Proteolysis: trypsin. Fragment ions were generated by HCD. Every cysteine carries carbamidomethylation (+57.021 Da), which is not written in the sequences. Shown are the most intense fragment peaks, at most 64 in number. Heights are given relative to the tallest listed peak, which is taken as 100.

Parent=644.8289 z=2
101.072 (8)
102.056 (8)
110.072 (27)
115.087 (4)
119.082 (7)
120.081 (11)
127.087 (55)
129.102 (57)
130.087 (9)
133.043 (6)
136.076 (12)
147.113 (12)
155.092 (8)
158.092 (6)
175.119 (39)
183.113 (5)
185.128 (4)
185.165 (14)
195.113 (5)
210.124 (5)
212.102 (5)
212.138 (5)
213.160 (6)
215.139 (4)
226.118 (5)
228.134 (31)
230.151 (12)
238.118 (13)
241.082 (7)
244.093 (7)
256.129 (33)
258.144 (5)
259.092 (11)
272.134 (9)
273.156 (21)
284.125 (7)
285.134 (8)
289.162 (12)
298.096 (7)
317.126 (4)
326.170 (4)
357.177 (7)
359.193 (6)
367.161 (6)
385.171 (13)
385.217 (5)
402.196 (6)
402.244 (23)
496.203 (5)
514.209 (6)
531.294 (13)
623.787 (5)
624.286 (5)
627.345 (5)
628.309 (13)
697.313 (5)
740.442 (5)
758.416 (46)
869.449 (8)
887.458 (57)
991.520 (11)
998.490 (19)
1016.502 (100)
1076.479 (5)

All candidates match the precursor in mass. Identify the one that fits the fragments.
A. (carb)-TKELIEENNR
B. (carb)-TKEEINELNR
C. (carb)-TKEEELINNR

Option: B; peptide: (carb)-TKEEINELNR.

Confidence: confident, 99%
Fragment annotation: 102.06 (imm. E); 158.09 (y1-NH3); 175.12 (y1); 228.13 (IN internal); 230.15 (KE-CO internal); 241.08 (EE-H2O internal); 244.09 (NE internal); 256.13 (b2-NH3); 258.14 (KE internal); 259.09 (EE internal); 272.13 (y2-NH3); 273.16 (b2); 289.16 (y2); 357.18 (EIN internal); 385.17 (b3-NH3); 385.22 (y3-NH3); 402.20 (b3); 402.24 (y3); 531.29 (y4); 628.31 (y5-NH3); 758.42 (y6); 869.45 (y7-H2O); 887.46 (y7); 998.49 (y8-H2O); 1016.50 (y8)